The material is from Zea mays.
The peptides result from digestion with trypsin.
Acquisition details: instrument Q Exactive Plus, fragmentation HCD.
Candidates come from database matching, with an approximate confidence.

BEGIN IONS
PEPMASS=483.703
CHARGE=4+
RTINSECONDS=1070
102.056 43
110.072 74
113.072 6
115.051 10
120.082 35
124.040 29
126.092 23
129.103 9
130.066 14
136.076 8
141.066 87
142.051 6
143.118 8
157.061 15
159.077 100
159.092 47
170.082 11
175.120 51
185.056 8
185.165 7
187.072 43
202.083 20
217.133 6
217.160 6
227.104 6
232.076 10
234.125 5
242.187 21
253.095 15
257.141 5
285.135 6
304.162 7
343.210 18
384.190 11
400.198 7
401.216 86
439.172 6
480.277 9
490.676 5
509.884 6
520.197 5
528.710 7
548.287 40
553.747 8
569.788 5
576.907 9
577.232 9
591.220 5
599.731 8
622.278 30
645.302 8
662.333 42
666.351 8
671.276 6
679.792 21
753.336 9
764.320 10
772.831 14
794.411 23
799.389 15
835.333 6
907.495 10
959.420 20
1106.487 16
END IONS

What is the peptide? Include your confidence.
1. GESNWDHFC[Carbamidomethyl]HNFPER	confident

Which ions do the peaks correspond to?
102.056 -> immonium E | 110.072 -> immonium H | 120.082 -> immonium F | 159.077 -> a2 | 159.092 -> immonium W | 175.120 -> y1 | 187.072 -> b2 | 202.083 -> int(SN) | 227.104 -> int(PE) | 253.095 -> int(DH) | 257.141 -> int(HF-28) | 285.135 -> int(HF) | 304.162 -> y2 | 384.190 -> y3-17 | 400.198 -> y6^2 | 401.216 -> y3 | 439.172 -> int(WDH) | 548.287 -> y4 | 553.747 -> y8^2 | 622.278 -> y9^2 | 645.302 -> y5-17 | 662.333 -> y5 | 671.276 -> y10-17^2 | 679.792 -> y10^2 | 764.320 -> y11-17^2 | 772.831 -> y11^2 | 799.389 -> y6 | 959.420 -> y7 | 1106.487 -> y8

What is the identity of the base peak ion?
The peak at m/z 159.077 is a2: the first 2 residues (GE), charge 1+, minus CO.

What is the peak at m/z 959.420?
What appears at m/z 959.420 is y7, namely the last 7 residues (CHNFPER), charge 1+.